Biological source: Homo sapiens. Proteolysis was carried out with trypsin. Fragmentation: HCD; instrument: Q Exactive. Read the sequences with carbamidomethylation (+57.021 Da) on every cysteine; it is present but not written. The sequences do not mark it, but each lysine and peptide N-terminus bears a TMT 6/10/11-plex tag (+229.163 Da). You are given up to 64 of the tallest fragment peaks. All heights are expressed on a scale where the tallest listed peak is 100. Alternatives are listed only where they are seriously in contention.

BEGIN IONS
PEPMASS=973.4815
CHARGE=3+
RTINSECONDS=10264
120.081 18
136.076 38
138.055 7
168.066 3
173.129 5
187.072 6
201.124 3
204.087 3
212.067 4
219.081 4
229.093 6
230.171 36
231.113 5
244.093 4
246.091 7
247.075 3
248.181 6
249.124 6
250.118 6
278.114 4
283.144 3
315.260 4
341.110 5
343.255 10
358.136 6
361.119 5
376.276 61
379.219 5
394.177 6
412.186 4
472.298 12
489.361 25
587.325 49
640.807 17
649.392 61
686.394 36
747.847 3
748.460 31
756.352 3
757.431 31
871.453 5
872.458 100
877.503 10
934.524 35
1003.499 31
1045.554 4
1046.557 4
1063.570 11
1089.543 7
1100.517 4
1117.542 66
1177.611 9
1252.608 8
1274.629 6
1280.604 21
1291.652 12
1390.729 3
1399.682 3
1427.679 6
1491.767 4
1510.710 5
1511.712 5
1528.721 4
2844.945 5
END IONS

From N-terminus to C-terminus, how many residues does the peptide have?
21 amino acid residues.

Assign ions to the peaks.
y1 +K = 376.276, y2 +I = 489.361, y3 +C = 649.392, y4 +V = 748.460, y5 +E = 877.503, y6 +G = 934.524, y7 +E = 1063.570, y8 +N = 1177.611, y9 +N = 1291.652, y10 +V = 1390.729, y11 +T = 1491.767, b1 +L = 343.255, b2 +E = 472.298, b3 +D = 587.325, b4 +V = 686.394, b5 +A = 757.431, b6 +D = 872.458, b7 +M = 1003.499, b8 +N = 1117.542, b9 +Y = 1280.604, b10 +F = 1427.679, b11 +T = 1528.721, y7-18 = 1045.554, y9-17 = 1274.629, b8-17 = 1100.517, b11-18 = 1510.710, a1 = 315.260, a8 = 1089.543, a9 = 1252.608, a10 = 1399.682, int TV-28 = 173.129, int AD = 187.072, int TV = 201.124, int DM-28 = 219.081, int NN = 229.093, int FT-18 = 231.113, int NE = 244.093, int MN = 246.091, int DM = 247.075, int FT = 249.124, int NY-28 = 250.118, int NY = 278.114, int NNE = 358.136, int DMN = 361.119, int YFT-18 = 394.177, int YFT = 412.186, Imm-F = 120.081, Imm-Y = 136.076, intact tag = 230.171, y7-18 iso1 = 1046.557, b11-18 iso1 = 1511.712

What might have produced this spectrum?
1. LEDVADMNYFTVNNEGEVCIK, almost certain

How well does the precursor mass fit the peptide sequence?
Theory gives m/z 973.4821; the error is then -0.6 ppm.

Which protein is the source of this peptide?
Long-chain-fatty-acid--CoA ligase 5 (ACSL5, Q9ULC5), residues 476 to 496.

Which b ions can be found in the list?
b1, b2, b3, b4, b5, b6, b7, b8, b9, b10 and b11.

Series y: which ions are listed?
y1, y2, y3, y4, y5, y6, y7, y8, y9, y10 and y11.